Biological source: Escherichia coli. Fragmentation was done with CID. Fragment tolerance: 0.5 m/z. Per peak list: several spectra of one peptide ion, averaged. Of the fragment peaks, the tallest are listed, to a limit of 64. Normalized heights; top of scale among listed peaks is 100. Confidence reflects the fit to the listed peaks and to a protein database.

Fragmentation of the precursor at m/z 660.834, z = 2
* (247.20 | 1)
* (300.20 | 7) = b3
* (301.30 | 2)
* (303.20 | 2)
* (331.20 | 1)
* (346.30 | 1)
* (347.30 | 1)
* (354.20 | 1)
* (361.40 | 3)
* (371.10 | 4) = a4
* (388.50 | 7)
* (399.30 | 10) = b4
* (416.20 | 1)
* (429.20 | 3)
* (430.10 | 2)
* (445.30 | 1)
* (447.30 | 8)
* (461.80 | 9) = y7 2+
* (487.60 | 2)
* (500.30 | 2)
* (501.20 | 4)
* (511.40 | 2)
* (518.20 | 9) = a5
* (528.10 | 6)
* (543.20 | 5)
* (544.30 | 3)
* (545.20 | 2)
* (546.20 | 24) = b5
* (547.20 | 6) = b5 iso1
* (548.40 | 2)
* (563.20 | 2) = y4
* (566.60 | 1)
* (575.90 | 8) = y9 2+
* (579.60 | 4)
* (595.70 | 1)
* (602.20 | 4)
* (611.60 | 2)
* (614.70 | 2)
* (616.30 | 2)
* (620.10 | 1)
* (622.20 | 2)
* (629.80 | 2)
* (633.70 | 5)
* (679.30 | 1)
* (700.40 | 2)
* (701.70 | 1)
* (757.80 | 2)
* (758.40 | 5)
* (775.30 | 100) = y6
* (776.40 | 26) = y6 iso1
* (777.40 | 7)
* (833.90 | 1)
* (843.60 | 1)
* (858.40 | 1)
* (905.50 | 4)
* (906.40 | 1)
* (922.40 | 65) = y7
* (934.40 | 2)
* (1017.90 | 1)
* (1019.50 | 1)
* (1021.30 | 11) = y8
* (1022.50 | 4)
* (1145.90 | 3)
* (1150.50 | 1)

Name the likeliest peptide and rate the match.
VAEVFPDM(+15.99)IQR
ID confidence: 0.99

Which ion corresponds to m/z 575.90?
You are looking at y9 2+ at m/z 575.90, which corresponds to the last 9 residues (EVFPDMIQR), charge 2+.

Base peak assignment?
Assignment for m/z 775.30: y6, i.e. the last 6 residues (PDMIQR), charge 1+.